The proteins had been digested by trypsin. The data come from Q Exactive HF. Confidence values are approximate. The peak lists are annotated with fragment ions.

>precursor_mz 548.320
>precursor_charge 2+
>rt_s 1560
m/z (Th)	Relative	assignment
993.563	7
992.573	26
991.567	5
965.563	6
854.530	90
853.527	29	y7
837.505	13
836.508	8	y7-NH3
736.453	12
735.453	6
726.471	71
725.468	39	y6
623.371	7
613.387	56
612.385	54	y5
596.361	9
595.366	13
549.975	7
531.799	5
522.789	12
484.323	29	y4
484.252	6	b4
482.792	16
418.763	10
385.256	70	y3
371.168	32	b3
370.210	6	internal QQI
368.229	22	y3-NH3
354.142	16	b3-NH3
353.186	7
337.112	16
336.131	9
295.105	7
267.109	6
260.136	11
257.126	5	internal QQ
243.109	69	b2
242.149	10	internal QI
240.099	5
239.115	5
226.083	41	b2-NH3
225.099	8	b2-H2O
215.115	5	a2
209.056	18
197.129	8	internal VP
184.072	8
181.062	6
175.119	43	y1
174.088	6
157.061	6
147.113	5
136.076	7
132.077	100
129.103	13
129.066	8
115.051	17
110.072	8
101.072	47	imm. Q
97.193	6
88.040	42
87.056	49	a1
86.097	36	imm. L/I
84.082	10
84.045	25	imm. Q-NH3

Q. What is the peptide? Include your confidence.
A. NQQIQVPLR (very high)

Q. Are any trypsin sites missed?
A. Zero.

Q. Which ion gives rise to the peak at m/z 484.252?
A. The signal at m/z 484.252 corresponds to b4, namely the first 4 residues (NQQI), charge 1+.

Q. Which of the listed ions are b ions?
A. b2, b3 and b4.